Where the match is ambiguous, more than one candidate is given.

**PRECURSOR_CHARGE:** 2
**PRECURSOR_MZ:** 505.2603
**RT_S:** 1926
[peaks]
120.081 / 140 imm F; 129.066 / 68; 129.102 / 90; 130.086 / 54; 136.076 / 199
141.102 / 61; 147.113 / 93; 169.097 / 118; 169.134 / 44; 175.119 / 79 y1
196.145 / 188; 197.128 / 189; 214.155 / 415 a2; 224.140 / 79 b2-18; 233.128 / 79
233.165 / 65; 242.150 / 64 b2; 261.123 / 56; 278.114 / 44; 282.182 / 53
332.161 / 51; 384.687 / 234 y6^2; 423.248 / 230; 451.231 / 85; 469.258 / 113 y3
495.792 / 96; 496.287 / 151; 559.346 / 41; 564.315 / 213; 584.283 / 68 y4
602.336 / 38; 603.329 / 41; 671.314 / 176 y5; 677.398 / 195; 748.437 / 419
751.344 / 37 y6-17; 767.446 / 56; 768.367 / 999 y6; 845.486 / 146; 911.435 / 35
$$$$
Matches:
* QIPSDFFR, probability 99%
Monoisotopic mass: 1008.5029 Da; Matched intensity: 43%; Bonds covered: 5 of 7; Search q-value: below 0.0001; Observed mass: 1008.506 Da; Residues whose order the peaks leave open: Q1-I2
Apparently also in the isolation window: YPAIIFER, charge 2, m/z 504.78; its peaks: b2 261.12, b3 332.16, y3 451.23, y4 564.32, y5 677.40, y6 748.44, y7 845.49

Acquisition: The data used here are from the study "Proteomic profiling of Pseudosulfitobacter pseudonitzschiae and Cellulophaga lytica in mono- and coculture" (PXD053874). Species listed for the study: Cellulophaga lytica and Pseudosulfitobacter pseudonitzschiae. The sample: material: cells from agar colonies; medium: RMAR agar (1.2% agar). Proteins were subjected to digestion with trypsin. Instrument: Orbitrap Exploris 480; fragmentation: HCD.